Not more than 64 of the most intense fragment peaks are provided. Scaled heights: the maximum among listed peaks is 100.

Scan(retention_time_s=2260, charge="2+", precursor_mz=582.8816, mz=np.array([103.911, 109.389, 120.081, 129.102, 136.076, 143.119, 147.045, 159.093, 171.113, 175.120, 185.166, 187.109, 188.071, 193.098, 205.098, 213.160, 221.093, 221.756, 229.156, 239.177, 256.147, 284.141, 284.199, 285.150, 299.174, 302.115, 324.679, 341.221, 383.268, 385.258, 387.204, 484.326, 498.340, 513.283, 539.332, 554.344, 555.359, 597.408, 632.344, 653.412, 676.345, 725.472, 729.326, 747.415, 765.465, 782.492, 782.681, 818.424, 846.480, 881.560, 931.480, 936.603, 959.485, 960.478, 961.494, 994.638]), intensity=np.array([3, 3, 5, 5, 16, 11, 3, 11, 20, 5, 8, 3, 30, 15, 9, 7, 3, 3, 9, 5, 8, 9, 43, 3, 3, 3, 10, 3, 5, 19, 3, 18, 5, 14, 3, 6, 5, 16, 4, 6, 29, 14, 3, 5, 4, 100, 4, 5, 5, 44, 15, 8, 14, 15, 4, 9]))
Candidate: GLLVGQLVRPL
Estimated probability: 99%
Also possible: none in contention
Mods: none | Molecular formula: C54H97N15O13 | Calculated monoisotopic mass: 1163.7390 Da | Source protein: Histidinol dehydrogenase (hisD, A0A1M6IUS5) | Protein positions: 110-120 | Stretches of unproven order: G1-L2, P10-L11
Peak annotations: 782.492 y7; 881.560 y8; 284.199 b3; 171.113 b2; 385.258 y3; 484.326 y4; 597.408 y5; 725.472 y6; 143.119 a2; 229.156 y2; 994.638 y9; 185.166 int. LV-CO; 936.603 b9; 213.160 int. LV; 383.268 b4; 765.465 y7-NH3; 341.221 int. QLV; 299.174 int. GQL

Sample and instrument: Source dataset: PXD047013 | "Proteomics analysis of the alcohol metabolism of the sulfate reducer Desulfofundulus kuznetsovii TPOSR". Organism of origin: Desulfofundulus sp. TPOSR. Experimental condition: strain: TPOSR (DSM 110707); genome: GCF_011393055.1; material: cells; treatment: lactate (20 mM) as electron donor; time: mid-exponential phase. The peptides result from digestion with trypsin. Acquired on Orbitrap Exploris 480 with HCD.